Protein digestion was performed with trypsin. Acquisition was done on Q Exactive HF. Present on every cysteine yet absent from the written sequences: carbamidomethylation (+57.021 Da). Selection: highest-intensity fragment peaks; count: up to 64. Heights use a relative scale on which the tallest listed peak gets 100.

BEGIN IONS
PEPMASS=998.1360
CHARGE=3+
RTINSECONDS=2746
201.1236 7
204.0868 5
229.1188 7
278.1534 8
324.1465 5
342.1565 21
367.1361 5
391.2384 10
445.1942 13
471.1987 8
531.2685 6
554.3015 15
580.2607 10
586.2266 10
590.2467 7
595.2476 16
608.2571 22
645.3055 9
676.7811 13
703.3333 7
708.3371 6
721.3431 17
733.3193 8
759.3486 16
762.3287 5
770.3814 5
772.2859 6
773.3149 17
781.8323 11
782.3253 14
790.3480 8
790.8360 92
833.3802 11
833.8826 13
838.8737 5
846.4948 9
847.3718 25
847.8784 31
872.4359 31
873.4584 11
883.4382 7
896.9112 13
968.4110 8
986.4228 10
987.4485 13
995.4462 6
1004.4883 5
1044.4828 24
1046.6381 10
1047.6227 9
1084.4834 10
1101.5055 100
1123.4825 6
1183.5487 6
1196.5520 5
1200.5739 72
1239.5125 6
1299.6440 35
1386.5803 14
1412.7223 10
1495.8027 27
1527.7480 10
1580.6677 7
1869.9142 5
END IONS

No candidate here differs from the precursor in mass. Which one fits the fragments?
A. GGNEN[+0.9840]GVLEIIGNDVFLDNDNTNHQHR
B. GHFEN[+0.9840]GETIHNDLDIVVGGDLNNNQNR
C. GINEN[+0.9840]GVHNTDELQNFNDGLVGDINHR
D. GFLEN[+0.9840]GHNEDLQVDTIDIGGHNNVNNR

Result: B, GHFEN[+0.9840]GETIHNDLDIVVGGDLNNNQNR. b and y ions that find a matching peak: 0 for A, 23 for B, 0 for C and 1 for D.

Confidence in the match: 0.98
Annotated peaks:
201.1236,internal DL-CO
229.1188,internal DL
324.1465,b_3-H2O
342.1565,b_3
367.1361,internal HND
471.1987,b_4
531.2685,y_4
586.2266,b_5
645.3055,y_5
676.7811,b_12 2+
733.3193,b_13 2+
759.3486,y_6
772.2859,b_7
781.8323,b_14-H2O 2+
782.3253,b_14-NH3 2+
790.8360,b_14 2+
838.8737,b_15-NH3 2+
847.3718,b_15 2+
847.8784,b_15 2+ iso1
872.4359,y_7
896.9112,b_16 2+
968.4110,b_9-H2O
986.4228,b_9
1044.4828,y_9
1084.4834,y_10-NH3
1101.5055,y_10
1123.4825,b_10
1183.5487,y_11-NH3
1200.5739,y_11
1299.6440,y_12
1412.7223,y_13
1527.7480,y_14
1580.6677,b_14
1869.9142,y_17